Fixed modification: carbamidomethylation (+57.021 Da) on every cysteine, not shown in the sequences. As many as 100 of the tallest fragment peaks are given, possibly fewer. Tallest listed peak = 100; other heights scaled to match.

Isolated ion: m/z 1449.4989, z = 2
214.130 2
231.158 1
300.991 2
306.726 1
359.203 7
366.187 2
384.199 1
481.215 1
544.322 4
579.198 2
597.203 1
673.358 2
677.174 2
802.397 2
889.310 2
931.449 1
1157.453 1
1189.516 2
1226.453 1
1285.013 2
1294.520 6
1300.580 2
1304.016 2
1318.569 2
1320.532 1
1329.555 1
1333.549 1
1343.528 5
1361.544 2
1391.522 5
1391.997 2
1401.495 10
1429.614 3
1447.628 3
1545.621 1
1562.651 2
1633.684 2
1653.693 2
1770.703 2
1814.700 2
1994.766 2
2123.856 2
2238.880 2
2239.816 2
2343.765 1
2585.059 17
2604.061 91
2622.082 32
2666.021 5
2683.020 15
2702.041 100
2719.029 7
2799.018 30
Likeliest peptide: GRS[Phospho]T[Phospho]DEYS[Phospho]EADEEEEEEEGKPSR
P(correct): 60%
Also possible: GRS[Phospho]TDEY[Phospho]S[Phospho]EADEEEEEEEGKPSR - 20%; GRST[Phospho]DEY[Phospho]S[Phospho]EADEEEEEEEGKPSR - 5%
Measured neutral mass: 2896.983 Da
Ion assignments, assuming the first: 359.203 y_3; 544.322 y_5; 1429.614 y_12-H2O; 1447.628 y_12; 1318.569 y_11; 1633.684 y_14; 2238.880 y_19-H3PO4; 579.198 b_5-H3PO4; 2123.856 y_18-H3PO4; 677.174 b_5; 1562.651 y_13; 673.358 y_6; 214.130 b_2; 1189.516 y_10; 802.397 y_7; 1300.580 y_11-H2O; 931.449 y_8; 1545.621 y_13-NH3

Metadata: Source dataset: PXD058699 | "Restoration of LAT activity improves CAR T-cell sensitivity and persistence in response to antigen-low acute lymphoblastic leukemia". organism=Homo sapiens. Peptides were produced with trypsin as the protease. Spectrometer: Q Exactive HF-X. Note that fragments of known charge are reported as if singly charged.